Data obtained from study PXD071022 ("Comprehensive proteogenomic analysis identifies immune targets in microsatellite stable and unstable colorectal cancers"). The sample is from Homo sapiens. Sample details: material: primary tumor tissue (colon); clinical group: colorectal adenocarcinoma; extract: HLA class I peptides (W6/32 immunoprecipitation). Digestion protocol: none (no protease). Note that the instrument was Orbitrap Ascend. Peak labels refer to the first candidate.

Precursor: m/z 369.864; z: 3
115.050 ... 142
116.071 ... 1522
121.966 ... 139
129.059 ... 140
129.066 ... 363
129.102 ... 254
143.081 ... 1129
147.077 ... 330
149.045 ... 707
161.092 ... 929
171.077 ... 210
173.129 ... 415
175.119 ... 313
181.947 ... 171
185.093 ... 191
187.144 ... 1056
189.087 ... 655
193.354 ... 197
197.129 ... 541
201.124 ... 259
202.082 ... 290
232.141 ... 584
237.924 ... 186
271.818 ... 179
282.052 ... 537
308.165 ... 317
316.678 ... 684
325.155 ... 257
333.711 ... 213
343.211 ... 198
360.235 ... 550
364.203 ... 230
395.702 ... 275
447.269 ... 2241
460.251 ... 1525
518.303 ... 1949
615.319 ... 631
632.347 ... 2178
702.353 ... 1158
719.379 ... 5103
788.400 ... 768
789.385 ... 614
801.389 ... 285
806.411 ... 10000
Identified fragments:
161.092,a2+
171.077,b2-H2O+
173.129,internal IS-CO
175.119,y1+
189.087,b2+
201.124,internal IS
202.082,internal SN
232.141,y2+
308.165,y6-NH3++
316.678,y6++
343.211,y3-NH3+
360.235,y3+
447.269,y4+
460.251,y9++
518.303,y5+
615.319,y6-NH3+
632.347,y6+
702.353,y7-NH3+
719.379,y7+
788.400,y8-H2O+
789.385,y8-NH3+
806.411,y8+
Putative peptide: STISSNASKGR
Reliability: 99%
Bonds covered: 9 of 10; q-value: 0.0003; Protein match: PRELI domain containing protein 3B (PRELID3B, Q9Y3B1); Location: 147-157; Residues whose order the peaks leave open: S1-T2